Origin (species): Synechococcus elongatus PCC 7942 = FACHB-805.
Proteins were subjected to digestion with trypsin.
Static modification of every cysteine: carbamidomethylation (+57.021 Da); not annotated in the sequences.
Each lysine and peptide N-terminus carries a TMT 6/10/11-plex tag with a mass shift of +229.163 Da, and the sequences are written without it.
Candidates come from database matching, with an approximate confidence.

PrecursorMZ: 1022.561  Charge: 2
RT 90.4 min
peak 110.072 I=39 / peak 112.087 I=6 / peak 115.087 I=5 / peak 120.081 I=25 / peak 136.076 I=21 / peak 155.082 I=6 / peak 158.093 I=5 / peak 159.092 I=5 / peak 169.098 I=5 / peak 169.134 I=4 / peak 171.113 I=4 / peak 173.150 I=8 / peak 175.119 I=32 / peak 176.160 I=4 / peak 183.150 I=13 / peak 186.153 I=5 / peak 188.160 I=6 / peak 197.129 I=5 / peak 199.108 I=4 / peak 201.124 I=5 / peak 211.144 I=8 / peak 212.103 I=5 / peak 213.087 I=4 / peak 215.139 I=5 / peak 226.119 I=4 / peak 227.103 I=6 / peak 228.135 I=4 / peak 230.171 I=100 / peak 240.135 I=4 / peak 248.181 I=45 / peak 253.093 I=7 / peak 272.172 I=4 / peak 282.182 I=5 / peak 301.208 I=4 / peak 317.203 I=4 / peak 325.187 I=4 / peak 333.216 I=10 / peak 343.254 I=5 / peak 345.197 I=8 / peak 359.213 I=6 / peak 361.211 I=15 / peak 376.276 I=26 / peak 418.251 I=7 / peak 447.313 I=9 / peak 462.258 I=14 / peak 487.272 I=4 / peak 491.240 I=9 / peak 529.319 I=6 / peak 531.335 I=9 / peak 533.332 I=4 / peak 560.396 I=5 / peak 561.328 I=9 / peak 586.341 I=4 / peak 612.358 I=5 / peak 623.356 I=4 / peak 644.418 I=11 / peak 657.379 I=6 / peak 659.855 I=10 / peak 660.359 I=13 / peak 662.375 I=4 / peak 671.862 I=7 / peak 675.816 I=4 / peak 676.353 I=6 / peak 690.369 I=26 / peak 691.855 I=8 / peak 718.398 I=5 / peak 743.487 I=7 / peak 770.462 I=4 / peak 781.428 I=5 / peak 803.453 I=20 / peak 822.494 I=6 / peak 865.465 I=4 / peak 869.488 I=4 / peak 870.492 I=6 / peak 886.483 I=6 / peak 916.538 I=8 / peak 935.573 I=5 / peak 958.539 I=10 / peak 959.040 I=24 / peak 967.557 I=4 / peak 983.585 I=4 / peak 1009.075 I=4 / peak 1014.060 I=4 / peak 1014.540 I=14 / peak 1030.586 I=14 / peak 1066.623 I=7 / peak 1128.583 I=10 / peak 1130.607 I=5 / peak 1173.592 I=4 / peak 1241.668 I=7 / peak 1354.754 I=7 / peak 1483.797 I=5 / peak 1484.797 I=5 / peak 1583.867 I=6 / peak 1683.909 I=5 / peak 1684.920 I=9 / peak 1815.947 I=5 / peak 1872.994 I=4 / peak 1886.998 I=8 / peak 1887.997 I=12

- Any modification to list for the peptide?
  The answer is no.

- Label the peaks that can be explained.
  230.17 -> tag ion; 175.12 -> y1; 690.37 -> b4; 803.45 -> b5; 361.21 -> b1; 1014.54 -> y9; 1030.59 -> b7; 462.26 -> b2; 333.22 -> a1; 1128.58 -> y10; 1684.92 -> y15 13C; 491.24 -> y4; 561.33 -> b3; 916.54 -> b6; 1354.75 -> y12; 1241.67 -> y11; 112.09 -> imm. R-NH3; 1484.80 -> y13 13C; 1483.80 -> y13; 158.09 -> y1-NH3; 1683.91 -> y15; 282.18 -> int PIA; 533.33 -> a3; 662.38 -> a4; 325.19 -> int INP

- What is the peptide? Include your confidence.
  1. MTVELINPIAIEQGMR (99%)

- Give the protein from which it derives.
  Elongation factor Tu (tuf, P33171), residues 374 to 389.

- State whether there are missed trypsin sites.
  None.

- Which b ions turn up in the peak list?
  b1, b2, b3, b4, b5, b6 and b7.